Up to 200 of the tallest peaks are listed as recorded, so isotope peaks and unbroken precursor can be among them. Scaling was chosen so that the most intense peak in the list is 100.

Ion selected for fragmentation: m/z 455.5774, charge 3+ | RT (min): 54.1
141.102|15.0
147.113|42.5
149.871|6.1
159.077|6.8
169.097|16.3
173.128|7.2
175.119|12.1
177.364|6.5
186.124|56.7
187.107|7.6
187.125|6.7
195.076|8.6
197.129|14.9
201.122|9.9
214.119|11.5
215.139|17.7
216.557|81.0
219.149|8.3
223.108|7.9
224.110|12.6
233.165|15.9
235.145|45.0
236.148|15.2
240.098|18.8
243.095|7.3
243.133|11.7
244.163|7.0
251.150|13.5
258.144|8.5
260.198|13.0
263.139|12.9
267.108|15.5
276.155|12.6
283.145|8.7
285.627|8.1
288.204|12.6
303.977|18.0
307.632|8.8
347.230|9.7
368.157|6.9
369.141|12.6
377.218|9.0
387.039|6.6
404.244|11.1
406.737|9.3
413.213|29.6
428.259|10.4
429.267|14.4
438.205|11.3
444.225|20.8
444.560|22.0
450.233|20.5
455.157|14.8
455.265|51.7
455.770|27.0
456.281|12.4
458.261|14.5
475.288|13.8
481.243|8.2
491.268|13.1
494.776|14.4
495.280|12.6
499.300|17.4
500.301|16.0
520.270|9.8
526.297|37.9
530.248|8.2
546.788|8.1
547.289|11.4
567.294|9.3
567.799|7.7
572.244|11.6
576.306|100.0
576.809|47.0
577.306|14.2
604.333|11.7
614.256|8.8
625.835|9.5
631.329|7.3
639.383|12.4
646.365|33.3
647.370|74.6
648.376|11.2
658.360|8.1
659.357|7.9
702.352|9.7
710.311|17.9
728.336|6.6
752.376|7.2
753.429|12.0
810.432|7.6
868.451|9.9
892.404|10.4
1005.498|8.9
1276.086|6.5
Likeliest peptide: NVYRDLEQSIK (secure)
Elemental formula: C59H97N17O20 | Theoretical neutral mass: 1363.7096 Da | Matched intensity: 25% | Backbone bonds with an ion: 8 of 10 | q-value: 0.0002 | Taxon: Bos taurus | Observed mass: 1363.710 Da
Labelled peaks: 576.306 y9++; 186.124 a2; 576.809 y9++ isotope; 147.113 y1; 458.261 y4-NH3; 494.776 y8++; 577.306 y9++ 2nd isotope; 475.288 y4; 260.198 y2; 495.280 y8++ isotope; 604.333 y5; 214.119 b2; 347.230 y3; 625.835 y10++; 258.144 b4-H2O++; 187.125 a2 isotope
Apparently also in the isolation window: VYFAGVPR [z=2] - 175.119 y1; 263.139 b2; 428.259 y4; 481.243 b4; 499.300 y5; 646.365 y6

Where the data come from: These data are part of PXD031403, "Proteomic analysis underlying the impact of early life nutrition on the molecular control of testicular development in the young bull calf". This one is from Bos taurus. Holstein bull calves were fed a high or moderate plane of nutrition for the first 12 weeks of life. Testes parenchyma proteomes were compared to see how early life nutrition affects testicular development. Sample conditions: material: testes parenchyma. Proteins were proteolysed with trypsin. The fragmentation method was HCD, and the measurements were made on Q Exactive.